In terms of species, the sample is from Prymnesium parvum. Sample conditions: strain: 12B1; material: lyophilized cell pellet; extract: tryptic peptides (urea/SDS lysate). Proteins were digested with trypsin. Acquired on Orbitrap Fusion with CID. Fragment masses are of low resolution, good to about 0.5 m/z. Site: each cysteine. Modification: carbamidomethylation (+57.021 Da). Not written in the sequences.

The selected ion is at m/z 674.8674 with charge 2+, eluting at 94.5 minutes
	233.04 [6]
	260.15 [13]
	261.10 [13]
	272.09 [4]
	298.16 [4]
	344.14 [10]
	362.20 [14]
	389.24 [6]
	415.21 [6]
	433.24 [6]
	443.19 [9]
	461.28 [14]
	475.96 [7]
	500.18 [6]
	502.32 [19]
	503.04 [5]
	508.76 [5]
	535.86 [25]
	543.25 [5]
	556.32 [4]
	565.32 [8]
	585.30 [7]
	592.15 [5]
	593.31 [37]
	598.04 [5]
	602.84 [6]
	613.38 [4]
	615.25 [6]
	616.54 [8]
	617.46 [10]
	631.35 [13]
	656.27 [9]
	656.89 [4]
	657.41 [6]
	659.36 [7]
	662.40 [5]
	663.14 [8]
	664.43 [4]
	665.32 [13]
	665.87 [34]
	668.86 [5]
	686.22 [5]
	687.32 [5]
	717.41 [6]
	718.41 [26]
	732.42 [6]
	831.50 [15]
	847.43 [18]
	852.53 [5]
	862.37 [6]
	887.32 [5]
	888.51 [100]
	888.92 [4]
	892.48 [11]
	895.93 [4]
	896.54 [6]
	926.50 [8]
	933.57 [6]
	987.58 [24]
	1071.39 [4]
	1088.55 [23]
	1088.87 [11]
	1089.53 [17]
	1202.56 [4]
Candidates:
* YPTVGLTDLELK | 0.99
Molecular formula: C62H101N13O20
Calculated monoisotopic mass: 1347.7286 Da
Precursor error: -6.2 ppm
Share of listed intensity explained: 64%
Bond coverage: 11 of 11
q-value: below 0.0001
Source protein: cAMP-dependent protein kinase (AB1Y20_013958, A0AB34IF42)
Position in protein: 6-17
Organism: Prymnesium parvum
Residues the ladder does not order: none
Fragment assignments: 260.15 y2 | 261.10 b2 | 344.14 b3-H2O | 362.20 b3 | 389.24 y3 | 433.24 a4 | 443.19 b4-H2O | 461.28 b4 | 500.18 b5-H2O | 502.32 y4 | 535.86 y10-H2O^2 | 593.31 y11^2 | 613.38 b6-H2O | 617.46 y5 | 631.35 b6 | 665.87 parent-H2O^2 | 718.41 y6 | 732.42 b7 | 831.50 y7 | 847.43 b8 | 888.51 y8 | 987.58 y9 | 1088.55 y10 | 1202.56 b11